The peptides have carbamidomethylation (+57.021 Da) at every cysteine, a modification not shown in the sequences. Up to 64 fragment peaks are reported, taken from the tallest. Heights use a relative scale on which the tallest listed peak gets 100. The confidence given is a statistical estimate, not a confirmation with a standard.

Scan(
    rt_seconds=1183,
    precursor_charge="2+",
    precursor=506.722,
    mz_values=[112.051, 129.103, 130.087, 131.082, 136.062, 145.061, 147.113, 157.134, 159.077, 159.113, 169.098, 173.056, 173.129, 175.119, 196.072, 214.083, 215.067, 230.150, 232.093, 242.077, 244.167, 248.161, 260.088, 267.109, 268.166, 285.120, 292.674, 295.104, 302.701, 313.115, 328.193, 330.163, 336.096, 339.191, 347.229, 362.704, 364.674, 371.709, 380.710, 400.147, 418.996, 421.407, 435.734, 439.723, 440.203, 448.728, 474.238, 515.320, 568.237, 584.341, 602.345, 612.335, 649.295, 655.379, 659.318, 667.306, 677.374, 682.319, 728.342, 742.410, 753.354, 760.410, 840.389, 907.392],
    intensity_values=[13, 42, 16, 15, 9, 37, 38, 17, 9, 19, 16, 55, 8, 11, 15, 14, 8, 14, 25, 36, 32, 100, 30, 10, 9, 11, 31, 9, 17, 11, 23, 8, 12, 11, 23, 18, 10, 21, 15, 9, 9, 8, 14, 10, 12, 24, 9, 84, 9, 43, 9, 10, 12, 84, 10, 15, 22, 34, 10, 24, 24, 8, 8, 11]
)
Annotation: {"147.113": "y1 +K", "248.161": "y2 +T", "347.229": "y3 +V", "515.320": "y5 +PA", "682.319": "y6 +S[Phospho]", "753.354": "y7 +A", "840.389": "y8 +S", "173.056": "b2 +DG", "260.088": "b3 +S", "129.103": "y1-18", "130.087": "y1-17", "230.150": "y2-18", "584.341": "y6-98", "292.674": "y6-98^2", "655.379": "y7-98", "328.193": "y7-98^2", "742.410": "y8-98", "371.709": "y8-98^2", "440.203": "y9-18^2", "242.077": "b3-18", "313.115": "b4-18", "400.147": "b5-98", "568.237": "b7-98", "667.306": "b8-98", "145.061": "a2", "232.093": "a3", "131.082": "int. SA-28", "159.077": "int. SA", "169.098": "int. PA", "268.166": "int. PAV", "336.096": "int. AS[Phospho]P"}
Best hit: DGSAS[Phospho]PAVTK
P(correct): 0.99
Modifications: phosphorylation on S5 | Theoretical neutral mass: 1011.4274 Da | Matched intensity: 68% | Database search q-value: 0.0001 | Organism: Homo sapiens | Precursor neutral mass: 1011.429 Da

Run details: The specimen is from Homo sapiens. Postmortem brain regions affected in the limbic stage of Alzheimer's disease (Braak III-IV) were compared with control brains by global proteomics, acetylation stoichiometry and phosphoproteomics. The regions are total hippocampus, CA1, entorhinal cortex and perirhinal cortex. Only 7 runs are deposited here, all from Alzheimer's disease tissue, mostly phosphoproteome runs. Proteins were digested with trypsin. Spectra were recorded on Q Exactive HF using HCD fragmentation.